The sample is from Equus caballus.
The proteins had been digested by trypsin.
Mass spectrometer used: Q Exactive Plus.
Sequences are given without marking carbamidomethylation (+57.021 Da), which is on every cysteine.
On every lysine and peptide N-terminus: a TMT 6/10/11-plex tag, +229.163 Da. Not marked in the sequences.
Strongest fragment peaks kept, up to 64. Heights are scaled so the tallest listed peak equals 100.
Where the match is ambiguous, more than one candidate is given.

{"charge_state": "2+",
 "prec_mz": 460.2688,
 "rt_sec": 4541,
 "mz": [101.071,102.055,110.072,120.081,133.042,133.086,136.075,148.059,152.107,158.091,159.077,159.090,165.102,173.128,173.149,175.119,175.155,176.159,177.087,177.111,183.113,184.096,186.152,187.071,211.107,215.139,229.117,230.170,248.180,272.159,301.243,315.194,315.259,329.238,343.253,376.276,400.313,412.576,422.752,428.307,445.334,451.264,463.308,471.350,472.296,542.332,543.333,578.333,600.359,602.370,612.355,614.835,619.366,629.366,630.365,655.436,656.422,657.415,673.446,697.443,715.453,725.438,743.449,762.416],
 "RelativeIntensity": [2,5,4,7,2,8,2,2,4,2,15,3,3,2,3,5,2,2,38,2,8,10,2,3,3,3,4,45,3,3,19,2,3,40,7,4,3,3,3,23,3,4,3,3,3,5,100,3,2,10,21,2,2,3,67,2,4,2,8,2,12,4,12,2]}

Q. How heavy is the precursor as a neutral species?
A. Taking the proton mass 1.00728 off the m/z and then multiplying by 2 gives 918.523 Da.

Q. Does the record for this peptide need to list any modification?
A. No, nothing to report.

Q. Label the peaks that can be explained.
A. y(2)-H2O at 159.077, y(2) at 177.087, int(LT) at 215.139, whole tag at 230.170, y(3)-H2O at 272.159, a(1) at 301.243, b(1) at 329.238, a(2) at 400.313, b(2) at 428.307, p-H2O^2 at 451.264, b(3) at 543.333, a(4) at 602.370, b(4)-H2O at 612.355, b(4) at 630.365, a(5) at 715.453, b(5)-H2O at 725.438, b(5) at 743.449

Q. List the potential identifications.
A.
1. VVDSLTG (prob. 95%)

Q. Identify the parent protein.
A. BPI fold containing family A member 2 (BPIFA2, F7DU87), residues 196 to 202; number of other genes with the same peptide: 1.

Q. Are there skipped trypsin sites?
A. No missed sites.

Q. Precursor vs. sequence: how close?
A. +0.6 ppm, based on a calculated m/z of 460.2685.

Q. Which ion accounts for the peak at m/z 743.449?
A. m/z 743.449 is labelled b(5), which refers to the first 5 residues (VVDSL), charge 1+.